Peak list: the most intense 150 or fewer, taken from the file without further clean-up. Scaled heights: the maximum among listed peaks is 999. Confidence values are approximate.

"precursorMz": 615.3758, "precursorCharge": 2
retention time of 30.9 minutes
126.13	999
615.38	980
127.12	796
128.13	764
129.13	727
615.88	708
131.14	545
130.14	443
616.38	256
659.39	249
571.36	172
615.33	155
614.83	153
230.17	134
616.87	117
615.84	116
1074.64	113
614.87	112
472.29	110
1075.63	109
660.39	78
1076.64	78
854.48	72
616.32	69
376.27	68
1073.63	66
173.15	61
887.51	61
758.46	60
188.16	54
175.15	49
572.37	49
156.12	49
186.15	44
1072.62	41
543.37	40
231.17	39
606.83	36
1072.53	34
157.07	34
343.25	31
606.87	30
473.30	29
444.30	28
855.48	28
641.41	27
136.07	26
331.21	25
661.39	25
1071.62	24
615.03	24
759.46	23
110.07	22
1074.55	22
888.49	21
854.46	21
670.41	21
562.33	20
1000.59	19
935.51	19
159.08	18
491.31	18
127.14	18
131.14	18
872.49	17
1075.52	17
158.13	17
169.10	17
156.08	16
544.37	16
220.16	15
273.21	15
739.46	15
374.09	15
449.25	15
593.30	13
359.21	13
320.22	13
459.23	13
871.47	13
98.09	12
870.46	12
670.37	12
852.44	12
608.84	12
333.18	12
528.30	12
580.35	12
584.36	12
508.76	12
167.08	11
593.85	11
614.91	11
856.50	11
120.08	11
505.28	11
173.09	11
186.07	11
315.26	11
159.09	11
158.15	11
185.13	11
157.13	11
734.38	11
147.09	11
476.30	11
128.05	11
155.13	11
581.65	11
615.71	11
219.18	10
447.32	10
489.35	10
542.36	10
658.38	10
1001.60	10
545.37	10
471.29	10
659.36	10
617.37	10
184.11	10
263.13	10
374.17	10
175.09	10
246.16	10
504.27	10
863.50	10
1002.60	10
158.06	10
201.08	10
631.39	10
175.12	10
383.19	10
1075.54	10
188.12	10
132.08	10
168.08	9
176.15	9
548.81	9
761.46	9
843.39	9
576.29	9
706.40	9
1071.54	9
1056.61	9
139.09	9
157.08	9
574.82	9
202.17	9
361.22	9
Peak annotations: 376.27 (y1) | 491.31 (y2) | 562.33 (y3) | 659.39 (y4) | 758.46 (y5) | 887.51 (y6) | 343.25 (b1) | 472.29 (b2) | 571.36 (b3) | 739.46 (b5) | 854.48 (b6) | 870.46 (y6-17) | 315.26 (a1) | 444.30 (a2) | 543.37 (a3) | 606.87 (precursor-17^2) | 615.38 (precursor^2) | 230.17 (intact tag) | 126.13 (tag reporter) | 127.12 (tag reporter) | 127.14 (tag reporter) | 128.13 (tag reporter) | 129.13 (tag reporter) | 130.14 (tag reporter) | 131.14 (tag reporter) | 131.14 (tag reporter) | 231.17 (intact tag+i) | 473.30 (b2+i) | 544.37 (a3+i) | 545.37 (a3+2i) | 572.37 (b3+i) | 615.88 (precursor^2+i) | 616.38 (precursor^2+2i) | 660.39 (y4+i) | 661.39 (y4+2i) | 759.46 (y5+i) | 855.48 (b6+i) | 871.47 (y6-17+i)
Candidate peptides: {"[+229.1629]-LEVPADK[+229.1629]": "firm"}
Molecular formula: C50[13C]8H98N10[15N]2O16 | Monoisotopic mass: 1228.7433 Da | Precursor mass error: -5.1 ppm | Explained intensity: 74% | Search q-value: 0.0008 | Protein match: PDZ domain-containing protein (HaLaN_03507, A0A699YEL9) | Order not fixed by the main ion series: none

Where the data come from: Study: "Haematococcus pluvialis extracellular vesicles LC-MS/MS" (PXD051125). The study profiles the proteins of extracellular vesicles isolated from the culture medium of the microalga Haematococcus pluvialis at three growth stages (green vegetative motile, green nonmotile, red nonmotile cyst), grown under high light and sodium acetate stress. Two biological replicates per stage were TMT-labelled, pooled, and fractionated by HPLC before LC-MS/MS. Sample conditions: organism: Haematococcus pluvialis; material: extracellular vesicles from culture medium; treatment: high light (350 µmol/m2/s) and sodium acetate (45 mM) stress; extract: exosome protein extraction kit, tryptic peptides; method: TMT labelling, HPLC fractionation, LC-MS/MS. Proteolysis was carried out with trypsin.